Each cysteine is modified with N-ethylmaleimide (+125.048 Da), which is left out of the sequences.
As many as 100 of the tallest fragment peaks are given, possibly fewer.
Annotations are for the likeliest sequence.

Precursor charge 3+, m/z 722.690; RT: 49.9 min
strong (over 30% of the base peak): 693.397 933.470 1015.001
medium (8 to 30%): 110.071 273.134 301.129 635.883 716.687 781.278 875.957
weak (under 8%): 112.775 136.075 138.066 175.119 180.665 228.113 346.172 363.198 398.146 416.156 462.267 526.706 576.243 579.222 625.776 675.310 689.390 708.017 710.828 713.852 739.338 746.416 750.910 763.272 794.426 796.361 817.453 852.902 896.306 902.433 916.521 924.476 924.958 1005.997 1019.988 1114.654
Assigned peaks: 175.119 y1; 363.198 y3; 462.267 y4; 689.390 y6; 746.416 y7; 817.453 y8; 916.521 y9; 1114.654 y11; 635.883 y12++; 693.397 y13++; 750.910 y14++; 794.426 y15++; 875.957 y16++; 933.470 y17++; 1015.001 y18++; 301.129 b2; 416.156 b3; 579.222 b4; 781.278 b6; 896.306 b7; 526.706 b8++; 576.243 b9++; 625.776 b10++; 675.310 b11++; 710.828 b12++; 739.338 b13++; 796.361 b14++; 852.902 b15++; 902.433 b16++; 346.172 y3-NH3; 924.958 y17-NH3++; 1005.997 y18-H2O++; 398.146 b3-H2O; 763.272 b6-H2O; 273.134 a2; 716.687 parent-H2O+++; 110.071 immonium H; 136.075 immonium Y
Candidate: HYDYSDDRVVVAGNLVTSR (prob. 99%)
Modified residues: none | Formula: C93H144N28O32 | Explained intensity: 98% | Backbone bonds with an ion: 17 of 18 | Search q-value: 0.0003 | Stretches of unproven order: T17-S18

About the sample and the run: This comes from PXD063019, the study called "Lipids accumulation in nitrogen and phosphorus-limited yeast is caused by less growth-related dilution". Species listed for the study: Yarrowia lipolytica and Rhodotorula toruloides. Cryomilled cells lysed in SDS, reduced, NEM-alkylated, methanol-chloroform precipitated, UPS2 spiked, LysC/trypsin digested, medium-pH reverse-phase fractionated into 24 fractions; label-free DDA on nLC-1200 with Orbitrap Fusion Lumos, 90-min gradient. Sample conditions: strain: IFO0880; material: cells; method: label-free data-dependent acquisition, Orbitrap Fusion Lumos. Proteins were subjected to digestion with trypsin. Acquired with HCD fragmentation.